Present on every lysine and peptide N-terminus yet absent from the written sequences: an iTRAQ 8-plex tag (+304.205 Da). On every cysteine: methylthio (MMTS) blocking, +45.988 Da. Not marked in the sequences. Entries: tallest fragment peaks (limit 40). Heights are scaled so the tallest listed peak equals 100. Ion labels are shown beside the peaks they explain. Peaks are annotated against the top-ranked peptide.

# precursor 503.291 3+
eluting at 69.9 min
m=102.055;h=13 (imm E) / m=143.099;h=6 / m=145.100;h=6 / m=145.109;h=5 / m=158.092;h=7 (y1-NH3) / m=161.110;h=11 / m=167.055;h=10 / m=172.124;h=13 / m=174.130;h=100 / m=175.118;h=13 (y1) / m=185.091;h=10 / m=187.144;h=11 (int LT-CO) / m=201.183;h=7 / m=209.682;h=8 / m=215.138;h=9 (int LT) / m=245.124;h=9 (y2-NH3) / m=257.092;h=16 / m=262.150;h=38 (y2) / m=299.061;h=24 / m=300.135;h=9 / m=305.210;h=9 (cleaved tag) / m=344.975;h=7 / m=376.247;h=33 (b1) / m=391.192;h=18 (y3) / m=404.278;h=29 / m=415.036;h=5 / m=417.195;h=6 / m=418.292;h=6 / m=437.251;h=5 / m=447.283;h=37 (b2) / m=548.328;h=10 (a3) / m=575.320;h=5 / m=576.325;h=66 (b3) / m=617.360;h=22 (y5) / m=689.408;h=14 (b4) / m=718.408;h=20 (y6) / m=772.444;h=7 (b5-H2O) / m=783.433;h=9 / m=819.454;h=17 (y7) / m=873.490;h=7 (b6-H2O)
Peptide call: AAELTTLLESR
Estimated confidence: 99%
Mods: only the fixed ones
Chemical formula: C58[13C]7H114N17[15N]O22
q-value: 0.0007

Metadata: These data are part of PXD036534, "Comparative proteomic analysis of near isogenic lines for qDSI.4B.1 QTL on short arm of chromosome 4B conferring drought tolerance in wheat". The sample derives from Triticum aestivum. Experimental condition: strain: near-isogenic line pair qDSI.4B.1-8; material: flag leaf; time: 7 days after anthesis; fraction: 8. Digestion protease: trypsin. The mass spectrometer was Q Exactive HF.